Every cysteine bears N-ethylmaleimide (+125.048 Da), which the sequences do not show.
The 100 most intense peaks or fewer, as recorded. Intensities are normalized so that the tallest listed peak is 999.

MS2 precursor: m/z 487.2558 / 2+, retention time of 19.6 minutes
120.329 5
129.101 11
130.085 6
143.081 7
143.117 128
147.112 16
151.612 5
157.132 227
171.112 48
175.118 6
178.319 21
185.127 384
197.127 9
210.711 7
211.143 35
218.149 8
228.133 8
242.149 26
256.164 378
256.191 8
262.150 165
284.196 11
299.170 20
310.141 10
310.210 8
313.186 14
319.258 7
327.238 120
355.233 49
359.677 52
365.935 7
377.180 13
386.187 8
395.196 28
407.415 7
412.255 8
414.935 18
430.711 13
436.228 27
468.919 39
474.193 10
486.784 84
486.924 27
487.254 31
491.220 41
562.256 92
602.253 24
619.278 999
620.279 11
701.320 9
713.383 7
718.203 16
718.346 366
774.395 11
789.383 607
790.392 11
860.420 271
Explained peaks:
y1	175.12
y2	262.15
y3	377.18
y4	491.22
y5	562.26
y6	619.28
y6 2+	310.14
y7	718.35
y7 2+	359.68
y8	789.38
y8 2+	395.20
y9	860.42
y9 2+	430.71
b2	185.13
b3	256.16
b4	355.23
b5	412.26
y4-NH3	474.19
y6-NH3	602.25
y7-NH3	701.32
y8-H2O 2+	386.19
a2	157.13
a4	327.24
precursor 2+	487.25
internal AA	143.08
internal AV-CO	143.12
internal AV	171.11
internal AVG	228.13
internal AAV	242.15
internal AAVG	299.17
y6 M+1	620.28
y8 M+1	790.39
Plausible peptides:
1) IAAVGANDSR	99%
PTMs: none
Chemical formula: C39H68N14O15
Share of listed intensity explained: 91%
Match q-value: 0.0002
Observed mass: 972.497 Da
Residues the ladder does not order: none

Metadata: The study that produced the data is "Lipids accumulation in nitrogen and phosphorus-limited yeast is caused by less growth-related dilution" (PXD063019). Species listed for the study: Yarrowia lipolytica and Rhodotorula toruloides. Recorded for this sample: strain: IFO0880; material: cells; method: label-free data-dependent acquisition, Orbitrap Fusion Lumos. Proteins were cut into peptides with trypsin. Ions fragmented via HCD.